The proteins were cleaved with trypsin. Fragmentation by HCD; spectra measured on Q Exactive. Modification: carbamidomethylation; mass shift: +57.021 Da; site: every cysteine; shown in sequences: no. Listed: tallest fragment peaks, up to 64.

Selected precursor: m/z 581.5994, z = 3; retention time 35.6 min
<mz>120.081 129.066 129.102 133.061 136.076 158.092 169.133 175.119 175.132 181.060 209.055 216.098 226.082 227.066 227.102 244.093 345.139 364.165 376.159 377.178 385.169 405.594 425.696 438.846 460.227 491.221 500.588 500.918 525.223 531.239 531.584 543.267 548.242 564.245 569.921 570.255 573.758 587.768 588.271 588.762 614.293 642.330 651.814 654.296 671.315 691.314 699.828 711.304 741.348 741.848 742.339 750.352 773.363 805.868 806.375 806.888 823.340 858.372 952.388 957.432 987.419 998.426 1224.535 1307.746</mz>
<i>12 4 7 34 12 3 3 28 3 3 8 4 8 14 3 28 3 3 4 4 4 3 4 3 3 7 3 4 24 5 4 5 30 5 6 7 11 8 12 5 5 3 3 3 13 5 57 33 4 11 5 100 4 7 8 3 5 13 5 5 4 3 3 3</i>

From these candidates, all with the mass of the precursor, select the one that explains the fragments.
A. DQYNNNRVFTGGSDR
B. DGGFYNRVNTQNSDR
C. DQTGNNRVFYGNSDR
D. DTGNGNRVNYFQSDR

The answer is C.

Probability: 0.99
Annotated peaks:
y1	175.119
y3	377.178
y4	491.221
y5	548.242
y6	711.304
y7	858.372
y8	957.432
y10^2+	614.293
y11^2+	671.315
y12^2+	699.828
y13^2+	750.352
b2	244.093
b3	345.139
y1-17	158.092
y12-17^2+	691.314
y13-18^2+	741.348
y14-17^2+	805.868
b2-18	226.082
b2-17	227.066
b7-17^2+	385.169
a2	216.098
imm F	120.081
imm Y	136.076
y14-17^2+ isotope	806.375